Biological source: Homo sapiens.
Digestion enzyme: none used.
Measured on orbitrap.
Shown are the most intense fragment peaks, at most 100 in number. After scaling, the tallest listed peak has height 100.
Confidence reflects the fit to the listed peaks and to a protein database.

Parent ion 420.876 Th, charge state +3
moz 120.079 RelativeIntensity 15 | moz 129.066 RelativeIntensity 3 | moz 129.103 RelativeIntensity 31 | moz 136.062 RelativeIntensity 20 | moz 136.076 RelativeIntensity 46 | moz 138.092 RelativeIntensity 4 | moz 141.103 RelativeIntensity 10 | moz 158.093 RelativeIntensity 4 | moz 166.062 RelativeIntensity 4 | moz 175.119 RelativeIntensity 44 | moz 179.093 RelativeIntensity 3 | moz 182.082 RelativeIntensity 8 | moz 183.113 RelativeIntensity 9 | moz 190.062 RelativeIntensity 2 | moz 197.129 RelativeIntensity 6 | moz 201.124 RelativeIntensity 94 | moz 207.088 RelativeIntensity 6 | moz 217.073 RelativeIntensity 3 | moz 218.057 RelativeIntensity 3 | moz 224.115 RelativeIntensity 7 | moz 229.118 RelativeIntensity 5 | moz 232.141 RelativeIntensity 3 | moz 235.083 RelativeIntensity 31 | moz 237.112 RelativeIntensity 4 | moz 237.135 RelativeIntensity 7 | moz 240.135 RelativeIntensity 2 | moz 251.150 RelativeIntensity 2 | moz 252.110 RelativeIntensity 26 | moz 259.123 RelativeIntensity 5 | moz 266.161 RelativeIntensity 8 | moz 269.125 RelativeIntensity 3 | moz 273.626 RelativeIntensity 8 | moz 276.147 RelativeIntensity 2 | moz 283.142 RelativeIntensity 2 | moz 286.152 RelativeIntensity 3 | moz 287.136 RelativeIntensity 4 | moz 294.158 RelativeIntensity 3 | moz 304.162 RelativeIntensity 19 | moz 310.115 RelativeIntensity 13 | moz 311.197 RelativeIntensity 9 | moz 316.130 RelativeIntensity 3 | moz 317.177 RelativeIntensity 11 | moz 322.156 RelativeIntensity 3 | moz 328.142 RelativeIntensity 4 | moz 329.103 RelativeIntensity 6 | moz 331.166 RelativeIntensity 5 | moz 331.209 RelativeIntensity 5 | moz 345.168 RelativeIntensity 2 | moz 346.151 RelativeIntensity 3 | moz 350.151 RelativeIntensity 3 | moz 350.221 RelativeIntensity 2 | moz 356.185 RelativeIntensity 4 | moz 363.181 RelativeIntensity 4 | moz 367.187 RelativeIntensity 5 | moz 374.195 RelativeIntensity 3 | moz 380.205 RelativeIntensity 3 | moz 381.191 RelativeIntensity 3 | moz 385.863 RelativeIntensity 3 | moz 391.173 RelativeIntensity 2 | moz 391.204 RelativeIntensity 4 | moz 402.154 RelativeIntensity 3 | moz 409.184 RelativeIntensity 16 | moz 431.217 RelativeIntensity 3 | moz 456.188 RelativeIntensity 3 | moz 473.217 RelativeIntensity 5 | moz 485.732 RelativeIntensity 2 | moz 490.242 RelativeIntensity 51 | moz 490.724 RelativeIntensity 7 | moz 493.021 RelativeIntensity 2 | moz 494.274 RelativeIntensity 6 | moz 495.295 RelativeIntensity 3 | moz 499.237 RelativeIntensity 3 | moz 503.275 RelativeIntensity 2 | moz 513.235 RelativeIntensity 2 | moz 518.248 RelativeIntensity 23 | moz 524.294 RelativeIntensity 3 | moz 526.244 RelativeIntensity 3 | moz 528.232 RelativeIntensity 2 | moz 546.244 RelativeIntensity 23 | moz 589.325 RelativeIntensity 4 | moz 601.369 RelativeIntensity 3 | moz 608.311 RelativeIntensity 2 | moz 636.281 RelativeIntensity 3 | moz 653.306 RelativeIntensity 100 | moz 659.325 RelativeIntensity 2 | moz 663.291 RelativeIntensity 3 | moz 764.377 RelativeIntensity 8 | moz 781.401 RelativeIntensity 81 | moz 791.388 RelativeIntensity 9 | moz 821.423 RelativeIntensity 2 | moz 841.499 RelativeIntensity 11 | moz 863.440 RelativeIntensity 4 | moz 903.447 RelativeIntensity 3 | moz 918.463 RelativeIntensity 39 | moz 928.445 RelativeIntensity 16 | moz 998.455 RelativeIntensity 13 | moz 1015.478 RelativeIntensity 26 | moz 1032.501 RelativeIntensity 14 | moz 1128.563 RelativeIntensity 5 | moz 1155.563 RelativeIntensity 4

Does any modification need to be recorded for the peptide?
The answer is no.

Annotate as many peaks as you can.
- 136.076: imm. Y
- 158.093: y1-NH3+
- 175.119: y1+
- 201.124: a2+
- 224.115: int. NH-CO
- 229.118: b2+
- 237.112: y3-NH3++
- 252.110: int. NH
- 266.161: int. HK
- 286.152: y2-H2O+
- 287.136: y2-NH3+
- 304.162: y2+
- 316.130: int. WE
- 322.156: int. YW-CO
- 350.151: int. YW
- 380.205: int. NHK
- 391.204: y5++
- 473.217: y3-NH3+
- 490.242: y3+
- 608.311: b5+
- 636.281: y4-NH3+
- 653.306: y4+
- 764.377: y5-NH3+
- 781.401: y5+
- 918.463: y6+
- 1015.478: y7-NH3+
- 1032.501: y7+
- 1128.563: y8-NH3+

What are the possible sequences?
DLNHKYWER
Chance of being right: 99%
Alternative assignments: none found

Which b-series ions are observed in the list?
b2 and b5.

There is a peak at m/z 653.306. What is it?
The ion observed at m/z 653.306 is y4+. It represents the last 4 residues (YWER), charge 1+.

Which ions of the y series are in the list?
y1, y2, y3, y4, y5, y6 and y7.

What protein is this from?
Ubiquitin-like domain-containing CTD phosphatase 1 (UBLCP1, Q8WVY7), residues 302 to 310.